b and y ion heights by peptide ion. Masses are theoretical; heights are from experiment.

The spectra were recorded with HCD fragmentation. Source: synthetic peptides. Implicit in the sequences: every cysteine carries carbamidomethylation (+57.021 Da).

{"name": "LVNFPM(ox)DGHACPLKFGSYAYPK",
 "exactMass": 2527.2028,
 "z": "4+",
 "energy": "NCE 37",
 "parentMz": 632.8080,
 "mass_to_charge": [147.113,213.160,244.166,327.203,407.229,478.266,514.237,530.777,604.291,635.845,641.329,685.654,728.361,751.379,819.909,848.419,905.933,932.451,979.450,1027.977,1060.546,1270.683,1430.714],
 "I": [27,31,100,15,17,4,1,3,2,2,2,9,5,3,2,5,4,20,4,5,7,6,3],
 "label": ["y1","b2","y2","b3","y3","y4","b9^2","y9^2","y16^3","y11^2","y5","y18^3","y6","y13^2","y14^2","y15^2","y16^2","y8","y17^2","y18^2","y9","y11","y12"]}

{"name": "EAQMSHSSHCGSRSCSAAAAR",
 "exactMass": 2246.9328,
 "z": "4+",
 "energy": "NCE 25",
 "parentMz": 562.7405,
 "mass_to_charge": [201.087,329.146,388.230,464.207,498.204,518.751,522.228,547.262,567.915,596.925,627.277,640.605,668.269,683.292,684.277,706.971,782.839],
 "I": [9,10,6,12,8,5,24,31,27,66,39,100,6,59,23,9,7],
 "label": ["b2","b3","y4","y13^3","b9^2","y10^2","y15^3","y11^2","y16^3","y17^3","y12^2","y18^3","b19^3","y19^3","b6","y20^3","y15^2"]}

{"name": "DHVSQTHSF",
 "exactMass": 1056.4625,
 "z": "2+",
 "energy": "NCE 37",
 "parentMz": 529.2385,
 "mass_to_charge": [166.086,253.093,352.162,390.177,491.225,567.252,668.300,706.315,805.384],
 "I": [7,100,22,11,5,5,9,12,9],
 "label": ["y1","b2","b3","y3","y4","b5","b6","y6","y7"]}